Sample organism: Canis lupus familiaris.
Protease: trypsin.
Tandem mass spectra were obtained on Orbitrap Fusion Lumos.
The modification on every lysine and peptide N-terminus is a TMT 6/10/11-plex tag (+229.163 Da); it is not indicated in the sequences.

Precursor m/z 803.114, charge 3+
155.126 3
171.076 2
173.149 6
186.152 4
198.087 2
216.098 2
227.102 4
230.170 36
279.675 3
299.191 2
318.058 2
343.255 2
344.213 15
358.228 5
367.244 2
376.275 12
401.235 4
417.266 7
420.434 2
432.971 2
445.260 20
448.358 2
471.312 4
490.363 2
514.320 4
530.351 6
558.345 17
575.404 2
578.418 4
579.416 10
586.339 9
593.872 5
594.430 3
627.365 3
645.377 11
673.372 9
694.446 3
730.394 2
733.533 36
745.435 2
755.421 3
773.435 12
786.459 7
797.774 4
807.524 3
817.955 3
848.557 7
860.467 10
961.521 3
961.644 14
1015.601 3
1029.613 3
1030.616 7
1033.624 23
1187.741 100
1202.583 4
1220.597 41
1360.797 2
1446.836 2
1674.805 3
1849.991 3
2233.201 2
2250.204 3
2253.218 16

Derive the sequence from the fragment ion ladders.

From precursor m/z 803.114 and charge 3+, the neutral mass comes to 2406.320 Da.

Beginning at water plus a proton (19.018), read the y ions from the C-terminus:
y1 376.275: +357.257 = K(+229.16)
y2 733.533: +357.258 = K(+229.16)
y3 848.557: +115.024 = D
y4 961.644: +113.087 = L/I
y6 1187.741: +226.097 = perhaps E + P (order unknown)
y(n) 1849.991: +662.250 = residues left unassigned
Subtracting the last y ion from MH+: 557.34 = residues left unassigned

Series: b; read from: N-terminus; start: a proton (1.007):
b1 344.213: +343.206 = N with the terminal +229.16
b2 445.260: +101.047 = T
b3 558.345: +113.085 = L/I
b4 645.377: +87.032 = S
b5 773.435: +128.058 = Q
b6 860.467: +87.032 = S
b7 961.521: +101.054 = T
b(n) 1220.597: +259.076 = residues left unassigned
b(n) 1674.805: +454.208 = residues left unassigned
Mass difference, last b ion to MH+ minus H2O: 714.51 = maybe K(+229.16) + K(+229.16)

These steps get as far as NTLSQST[259.076][226.097]LDKK, leaving the gaps open. L is written for L/I.

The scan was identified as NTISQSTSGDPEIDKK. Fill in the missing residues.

The gap of 259.076 is SGD, calculated 259.080.
The gap of 226.097 is PE, calculated 226.095.
Whole peptide: calculated 2406.321 Da, measured 2406.320.

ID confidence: 99%
Annotation: 198.087 -> int SQ-18, 216.098 -> int SQ, 227.102 -> int PE, 230.170 -> cleaved tag, 344.213 -> b1, 376.275 -> y1, 417.266 -> a2, 445.260 -> b2, 530.351 -> a3, 558.345 -> b3, 627.365 -> b4-18, 645.377 -> b4, 733.533 -> y2, 755.421 -> b5-18, 773.435 -> b5, 817.955 -> y11^2+, 848.557 -> y3, 860.467 -> b6, 961.521 -> b7, 961.644 -> y4, 1187.741 -> y6, 1202.583 -> b10-18, 1220.597 -> b10, 1674.805 -> b14, 1849.991 -> y13